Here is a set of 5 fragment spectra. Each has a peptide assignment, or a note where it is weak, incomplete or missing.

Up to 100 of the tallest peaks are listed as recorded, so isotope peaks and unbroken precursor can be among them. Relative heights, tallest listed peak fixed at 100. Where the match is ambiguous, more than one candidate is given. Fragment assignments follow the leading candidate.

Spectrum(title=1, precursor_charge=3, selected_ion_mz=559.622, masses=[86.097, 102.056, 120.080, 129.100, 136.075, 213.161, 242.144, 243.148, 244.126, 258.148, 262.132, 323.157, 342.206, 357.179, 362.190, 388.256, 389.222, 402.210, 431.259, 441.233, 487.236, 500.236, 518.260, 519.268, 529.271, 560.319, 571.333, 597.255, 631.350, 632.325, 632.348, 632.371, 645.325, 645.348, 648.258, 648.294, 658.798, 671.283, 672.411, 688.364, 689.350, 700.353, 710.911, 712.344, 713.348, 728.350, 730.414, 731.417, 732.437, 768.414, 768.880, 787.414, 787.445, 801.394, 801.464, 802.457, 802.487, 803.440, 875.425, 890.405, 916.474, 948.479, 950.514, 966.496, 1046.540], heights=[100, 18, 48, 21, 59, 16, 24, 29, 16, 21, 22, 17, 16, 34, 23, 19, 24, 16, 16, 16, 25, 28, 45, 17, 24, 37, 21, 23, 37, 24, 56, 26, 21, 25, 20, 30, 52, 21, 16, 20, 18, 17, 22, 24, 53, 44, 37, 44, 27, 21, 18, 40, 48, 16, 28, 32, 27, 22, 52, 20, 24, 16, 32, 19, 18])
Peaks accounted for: none
Match: no reliable match

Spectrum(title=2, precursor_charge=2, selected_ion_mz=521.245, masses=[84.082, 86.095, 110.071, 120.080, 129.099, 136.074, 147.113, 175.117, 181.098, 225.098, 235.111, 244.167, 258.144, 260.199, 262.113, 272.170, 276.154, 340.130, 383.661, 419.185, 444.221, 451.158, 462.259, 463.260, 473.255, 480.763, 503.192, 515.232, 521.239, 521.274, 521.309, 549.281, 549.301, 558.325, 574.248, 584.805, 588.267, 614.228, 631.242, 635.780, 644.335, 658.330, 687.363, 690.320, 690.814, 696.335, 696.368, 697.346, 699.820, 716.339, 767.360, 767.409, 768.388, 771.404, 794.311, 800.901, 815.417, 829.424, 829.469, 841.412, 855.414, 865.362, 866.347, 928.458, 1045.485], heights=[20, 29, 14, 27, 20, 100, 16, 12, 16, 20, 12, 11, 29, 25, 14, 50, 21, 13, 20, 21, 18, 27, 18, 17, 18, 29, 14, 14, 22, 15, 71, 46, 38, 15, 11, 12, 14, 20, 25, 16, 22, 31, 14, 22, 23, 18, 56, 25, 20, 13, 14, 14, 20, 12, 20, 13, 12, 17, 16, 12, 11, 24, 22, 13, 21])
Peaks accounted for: none
Match: no reliable match

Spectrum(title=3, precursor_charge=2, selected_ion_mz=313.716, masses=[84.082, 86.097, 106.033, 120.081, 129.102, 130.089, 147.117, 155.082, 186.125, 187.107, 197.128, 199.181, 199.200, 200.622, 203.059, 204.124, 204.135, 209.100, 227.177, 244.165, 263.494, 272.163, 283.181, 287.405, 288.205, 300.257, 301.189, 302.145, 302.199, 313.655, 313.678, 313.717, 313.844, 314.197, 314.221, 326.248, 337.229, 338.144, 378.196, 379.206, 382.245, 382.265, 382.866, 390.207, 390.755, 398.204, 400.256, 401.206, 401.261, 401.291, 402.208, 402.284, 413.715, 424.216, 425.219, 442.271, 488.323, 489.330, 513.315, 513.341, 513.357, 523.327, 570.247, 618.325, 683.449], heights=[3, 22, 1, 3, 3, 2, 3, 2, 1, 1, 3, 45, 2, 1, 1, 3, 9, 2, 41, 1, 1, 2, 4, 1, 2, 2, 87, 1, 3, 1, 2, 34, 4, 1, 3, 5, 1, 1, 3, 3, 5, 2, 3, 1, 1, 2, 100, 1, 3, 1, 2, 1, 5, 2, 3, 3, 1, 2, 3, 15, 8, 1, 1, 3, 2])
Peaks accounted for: none
Match: not identified

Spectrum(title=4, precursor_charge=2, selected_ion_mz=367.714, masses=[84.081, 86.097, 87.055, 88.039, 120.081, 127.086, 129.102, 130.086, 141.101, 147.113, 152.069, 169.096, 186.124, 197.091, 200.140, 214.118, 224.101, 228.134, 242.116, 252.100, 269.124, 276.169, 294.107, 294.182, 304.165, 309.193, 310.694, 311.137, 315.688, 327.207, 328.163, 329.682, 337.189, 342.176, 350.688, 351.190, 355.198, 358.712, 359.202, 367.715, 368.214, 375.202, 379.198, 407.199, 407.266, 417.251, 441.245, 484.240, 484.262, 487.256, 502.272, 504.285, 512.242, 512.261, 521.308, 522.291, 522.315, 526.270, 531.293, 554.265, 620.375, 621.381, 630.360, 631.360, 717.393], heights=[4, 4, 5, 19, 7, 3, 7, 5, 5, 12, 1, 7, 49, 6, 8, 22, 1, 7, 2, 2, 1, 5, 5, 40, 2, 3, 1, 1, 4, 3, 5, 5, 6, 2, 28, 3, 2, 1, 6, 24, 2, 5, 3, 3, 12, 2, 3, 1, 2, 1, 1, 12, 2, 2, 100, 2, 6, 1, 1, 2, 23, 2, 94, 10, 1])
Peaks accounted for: none
Match: no confident match

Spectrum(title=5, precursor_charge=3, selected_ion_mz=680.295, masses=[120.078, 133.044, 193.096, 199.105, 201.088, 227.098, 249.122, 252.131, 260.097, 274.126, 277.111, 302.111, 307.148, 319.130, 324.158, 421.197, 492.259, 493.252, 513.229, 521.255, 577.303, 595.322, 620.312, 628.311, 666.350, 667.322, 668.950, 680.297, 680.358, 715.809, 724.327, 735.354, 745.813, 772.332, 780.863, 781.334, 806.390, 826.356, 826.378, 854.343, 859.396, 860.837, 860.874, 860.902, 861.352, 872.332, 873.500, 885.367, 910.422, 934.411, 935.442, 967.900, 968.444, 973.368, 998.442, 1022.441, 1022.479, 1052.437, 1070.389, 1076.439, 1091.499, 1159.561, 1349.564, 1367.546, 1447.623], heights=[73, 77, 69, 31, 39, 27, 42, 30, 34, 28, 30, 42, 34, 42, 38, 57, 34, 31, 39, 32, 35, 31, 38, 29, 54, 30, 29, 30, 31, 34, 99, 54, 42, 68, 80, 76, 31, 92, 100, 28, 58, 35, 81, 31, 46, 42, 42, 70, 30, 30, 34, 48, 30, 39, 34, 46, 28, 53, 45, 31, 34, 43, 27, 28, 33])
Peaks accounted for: none
Match: no reliable match

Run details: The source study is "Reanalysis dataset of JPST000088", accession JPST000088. The sample comes from Homo sapiens. Protein digestion was performed with trypsin. Instrument = TripleTOF 5600.